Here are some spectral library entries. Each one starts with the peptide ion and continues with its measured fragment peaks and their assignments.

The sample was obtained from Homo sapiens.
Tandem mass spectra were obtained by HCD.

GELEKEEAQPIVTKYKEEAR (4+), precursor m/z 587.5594
(129.102,1000)
(771.399,633)
(293.113,611)
(136.076,489) = immonium Y
(603.310,416)
(183.149,391)
(265.118,369)
(120.081,293)
(795.399,274) = y6+
(211.144,269)
(159.077,252) = a2+
(187.071,241) = b2+
(215.139,225)
(175.119,214) = y1+
(667.378,212) = y11++
(562.309,208) = y9++
(246.156,205) = y2+
(1024.541,195) = y8+
(110.072,193)
(102.055,187) = immonium E
(101.072,186) = immonium Q
(141.066,183)
(632.336,147) = y5+
(240.134,133)
(187.144,130)
(1123.614,120) = y9+
(923.494,119) = y7+
(147.113,118)
(884.482,116)
(733.420,111)
(386.203,109)
(169.097,104)
(605.326,93)
(173.128,92)
(512.775,87) = y8++
(141.102,87)
(846.505,85)
(674.346,83)
(504.242,82) = y4+
(230.150,79)
(130.087,79)
(328.224,74)
(300.155,72) = b3+
(668.392,72)
(462.251,70) = y7++
(201.123,68)
(618.854,65) = y10++
(258.143,65)
(155.081,64)
(886.420,64) = b8+
(243.133,63)
(129.066,62)
(276.167,61)
(310.211,60) = int(PIV)
(722.897,59) = y12-NH3++
(185.165,57)
(226.118,54)
(779.369,53)
(195.113,52)
(579.279,51)
(254.159,49)
(734.307,49)
(143.118,49)
(375.201,49) = y3+
Conf.: 99%